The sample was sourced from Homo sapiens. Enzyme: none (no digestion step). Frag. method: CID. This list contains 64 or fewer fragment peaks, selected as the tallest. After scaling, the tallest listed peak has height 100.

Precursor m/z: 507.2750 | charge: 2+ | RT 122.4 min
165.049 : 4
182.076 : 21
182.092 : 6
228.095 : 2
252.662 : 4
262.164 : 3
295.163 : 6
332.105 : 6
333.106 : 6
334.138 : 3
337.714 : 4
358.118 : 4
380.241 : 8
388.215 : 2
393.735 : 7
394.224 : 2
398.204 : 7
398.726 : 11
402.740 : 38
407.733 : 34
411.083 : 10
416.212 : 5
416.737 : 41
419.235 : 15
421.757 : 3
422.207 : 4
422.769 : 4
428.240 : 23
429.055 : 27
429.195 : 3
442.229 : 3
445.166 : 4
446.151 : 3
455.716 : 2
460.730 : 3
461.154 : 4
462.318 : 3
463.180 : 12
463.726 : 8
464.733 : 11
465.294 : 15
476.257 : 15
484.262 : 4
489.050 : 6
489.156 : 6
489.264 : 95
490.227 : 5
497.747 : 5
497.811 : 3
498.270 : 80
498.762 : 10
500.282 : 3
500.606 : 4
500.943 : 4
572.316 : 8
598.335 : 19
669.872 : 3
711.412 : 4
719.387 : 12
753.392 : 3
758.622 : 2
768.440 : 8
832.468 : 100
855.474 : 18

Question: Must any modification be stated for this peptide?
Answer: Nope.

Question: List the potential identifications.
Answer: GTSGIRFIY
Estimated probability: 99%

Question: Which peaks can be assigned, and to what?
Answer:
228.095: b3-H2O
295.163: y2
398.204: b5-H2O
407.733: b8-H2O++
416.212: b5
416.737: b8++
419.235: y7-H2O++
428.240: y7++
442.229: y3
498.270: prec-H2O++
498.762: prec-NH3++
572.316: b6
598.335: y4
711.412: y5
719.387: b7
768.440: y6
832.468: b8
855.474: y7

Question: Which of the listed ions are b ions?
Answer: b5, b6, b7 and b8.

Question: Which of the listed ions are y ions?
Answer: y2, y3, y4, y5, y6 and y7.

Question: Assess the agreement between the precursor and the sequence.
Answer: Calculated m/z 507.2744 implies an error of +1.2 ppm.

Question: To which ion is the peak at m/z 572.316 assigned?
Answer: Assignment for m/z 572.316: b6, i.e. the first 6 residues (GTSGIR), charge 1+.